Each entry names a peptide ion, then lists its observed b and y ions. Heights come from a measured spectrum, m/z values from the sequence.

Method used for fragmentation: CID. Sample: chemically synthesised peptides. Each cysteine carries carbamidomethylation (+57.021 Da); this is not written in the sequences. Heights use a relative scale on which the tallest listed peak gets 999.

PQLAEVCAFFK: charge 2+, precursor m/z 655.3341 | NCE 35
226.119 <388> "b2", 294.181 <69> "y2",
339.203 <248> "b3", 386.197 <2> "y6 2+",
410.240 <104> "b4", 441.250 <67> "y3",
486.236 <6> "y8 2+", 512.287 <68> "y4",
539.282 <102> "b5", 542.778 <8> "y9 2+",
606.808 <26> "y10 2+", 638.351 <157> "b6",
672.317 <201> "y5", 771.386 <268> "y6",
798.381 <25> "b7", 869.419 <51> "b8",
900.428 <361> "y7", 971.466 <752> "y8",
1016.487 <76> "b9", 1084.550 <999> "y9",
1163.555 <45> "b10", 1212.608 <43> "y10"

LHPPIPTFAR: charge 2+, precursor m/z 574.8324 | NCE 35
175.119 <1> "y1", 246.156 <1> "y2",
251.150 <286> "b2", 296.166 <1> "y5 2+",
328.200 <1> "b6 2+", 348.203 <11> "b3",
352.708 <1> "y6 2+", 401.235 <2> "y7 2+",
445.256 <1> "b4", 449.761 <999> "y8 2+",
452.258 <1> "b8 2+", 494.272 <1> "y4",
518.290 <19> "y9 2+", 558.340 <5> "b5",
591.325 <13> "y5", 655.393 <1> "b6",
704.409 <4> "y6", 801.462 <37> "y7",
898.515 <771> "y8", 903.509 <1> "b8",
974.546 <1> "b9", 1035.573 <1> "y9"

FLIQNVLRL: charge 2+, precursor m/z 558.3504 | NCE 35
250.681 <1> "y4 2+", 261.160 <267> "b2",
288.203 <228> "y2", 371.732 <15> "y6 2+",
374.244 <80> "b3", 401.287 <214> "y3",
428.274 <289> "y7 2+", 492.803 <999> "b8 2+",
500.355 <75> "y4", 502.302 <116> "b4",
614.398 <207> "y5", 616.345 <24> "b5",
715.414 <73> "b6", 742.457 <359> "y6",
828.498 <92> "b7", 855.541 <363> "y7",
968.625 <11> "y8", 984.599 <16> "b8"

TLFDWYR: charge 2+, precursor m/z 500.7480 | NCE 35
175.119 <7> "y1", 215.139 <232> "b2",
338.182 <23> "y2", 362.207 <42> "b3",
393.682 <40> "y5 2+", 450.224 <10> "y6 2+",
477.234 <23> "b4", 524.262 <36> "y3",
639.289 <112> "y4", 663.314 <12> "b5",
786.357 <999> "y5", 826.377 <9> "b6",
899.441 <5> "y6"

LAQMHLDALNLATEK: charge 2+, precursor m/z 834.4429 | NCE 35
276.155 <28> "y2", 313.187 <124> "b3",
377.203 <161> "y3", 394.729 <3> "y7 2+",
405.202 <34> "b7 2+", 430.248 <55> "y8 2+",
444.228 <42> "b4", 448.240 <165> "y4",
487.761 <4> "y9 2+", 497.263 <35> "b9 2+",
544.303 <14> "y10 2+", 554.284 <119> "b10 2+",
561.324 <156> "y5", 581.286 <333> "b5",
610.826 <48> "b11 2+", 612.833 <188> "y11 2+",
646.345 <24> "b12 2+", 675.367 <333> "y6",
678.353 <220> "y12 2+", 694.370 <494> "b6",
696.869 <74> "b13 2+", 761.390 <128> "b14 2+",
777.901 <161> "y14 2+", 788.451 <343> "y7",
809.397 <308> "b7", 859.488 <374> "y8",
880.435 <214> "b8", 974.515 <999> "y9",
993.519 <290> "b9", 1087.599 <968> "y10",
1107.562 <192> "b10", 1220.646 <210> "b11",
1224.658 <721> "y11", 1291.683 <250> "b12",
1355.699 <197> "y12", 1392.730 <58> "b13",
1483.757 <12> "y13", 1521.773 <81> "b14",
1554.794 <1> "y14"

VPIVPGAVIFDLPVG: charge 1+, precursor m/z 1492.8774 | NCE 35
500.271 <2> "y5", 506.334 <3> "b5",
563.355 <4> "b6", 634.392 <65> "b7",
647.340 <4> "y6", 733.461 <58> "b8",
760.424 <9> "y7", 846.545 <103> "b9",
859.492 <8> "y8", 930.529 <5> "y9",
987.551 <3> "y10", 993.613 <83> "b10",
1084.604 <368> "y11", 1108.640 <357> "b11",
1183.672 <73> "y12", 1221.724 <999> "b12",
1296.756 <4> "y13", 1318.777 <41> "b13",
1393.809 <14> "y14", 1417.845 <271> "b14"

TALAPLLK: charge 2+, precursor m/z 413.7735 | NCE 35
147.113 <5> "y1", 173.092 <346> "b2",
235.670 <1> "y4 2+", 260.197 <2> "y2",
286.176 <94> "b3", 327.731 <52> "y6 2+",
357.213 <36> "b4", 363.250 <14> "y7 2+",
373.281 <1> "y3", 454.266 <1> "b5",
470.334 <89> "y4", 541.371 <247> "y5",
567.350 <2> "b6", 654.455 <999> "y6",
680.434 <12> "b7", 725.492 <19> "y7"

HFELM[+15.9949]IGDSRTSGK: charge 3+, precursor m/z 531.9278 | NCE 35
196.611 <4> "y4 2+", 204.134 <49> "y2",
264.134 <14> "b4 2+", 285.135 <408> "b2",
318.177 <999> "y6 2+", 337.652 <188> "b5 2+",
375.691 <42> "y7 2+", 392.214 <36> "y4",
404.201 <127> "y8 2+", 414.177 <108> "b3",
422.705 <66> "b7 2+", 460.743 <90> "y9 2+",
480.218 <61> "b8 2+", 527.261 <49> "b4",
534.261 <10> "y10 2+", 548.315 <59> "y5",
590.803 <200> "y11 2+", 601.785 <46> "b10 2+",
635.347 <197> "y6", 652.309 <84> "b11 2+",
655.324 <574> "y12 2+", 674.297 <331> "b5",
695.825 <73> "b12 2+", 724.335 <283> "b13 2+",
728.859 <909> "y13 2+", 750.374 <168> "y7",
787.381 <75> "b6", 807.396 <361> "y8",
844.402 <20> "b7", 920.480 <131> "y9",
959.429 <277> "b8", 1046.461 <2> "b9",
1067.515 <10> "y10", 1180.599 <2> "y11"

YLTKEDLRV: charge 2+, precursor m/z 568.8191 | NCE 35
274.187 <243> "y2", 277.155 <117> "b2",
316.174 <17> "y5 2+", 318.174 <9> "b5 2+",
378.202 <77> "b3", 380.222 <42> "y6 2+",
387.271 <999> "y3", 430.745 <400> "y7 2+",
432.229 <310> "b7 2+", 487.287 <229> "y8 2+",
502.298 <328> "y4", 506.297 <83> "b4",
510.280 <761> "b8 2+", 631.341 <289> "y5",
635.340 <43> "b5", 750.367 <831> "b6",
759.436 <117> "y6", 860.484 <289> "y7",
863.451 <222> "b7", 973.568 <12> "y8"